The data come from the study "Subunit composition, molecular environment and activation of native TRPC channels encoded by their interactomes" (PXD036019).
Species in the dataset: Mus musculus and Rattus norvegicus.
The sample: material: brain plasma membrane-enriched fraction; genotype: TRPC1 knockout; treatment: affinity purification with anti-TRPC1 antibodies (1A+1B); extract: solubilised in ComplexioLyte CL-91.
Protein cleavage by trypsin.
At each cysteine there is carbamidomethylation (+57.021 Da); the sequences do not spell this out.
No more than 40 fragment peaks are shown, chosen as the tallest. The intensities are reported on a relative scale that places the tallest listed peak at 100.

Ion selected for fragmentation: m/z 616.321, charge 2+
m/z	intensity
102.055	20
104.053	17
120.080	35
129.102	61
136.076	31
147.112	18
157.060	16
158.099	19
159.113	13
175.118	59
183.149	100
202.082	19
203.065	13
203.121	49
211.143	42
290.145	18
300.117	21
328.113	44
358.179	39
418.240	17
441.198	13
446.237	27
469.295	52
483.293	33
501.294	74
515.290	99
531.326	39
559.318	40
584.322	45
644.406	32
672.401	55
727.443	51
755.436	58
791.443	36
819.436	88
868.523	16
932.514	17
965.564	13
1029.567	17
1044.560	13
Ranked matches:
* SDPIM(ox)LLK(fo)DR (more likely than not, 80%)
Precursor neutral mass: 1230.627 Da
Assignments:
104.053	imm. M
175.118	y1
203.065	b2
290.145	y2
300.117	b3
358.179	int(PIM(ox))
446.237	y3
483.293	y8-CH4SO++
515.290	y8++
559.318	y4
584.322	parent-CH4SO++
672.401	y5
755.436	y6-CH4SO
819.436	y6
868.523	y7-CH4SO
932.514	y7
965.564	y8-CH4SO
1029.567	y8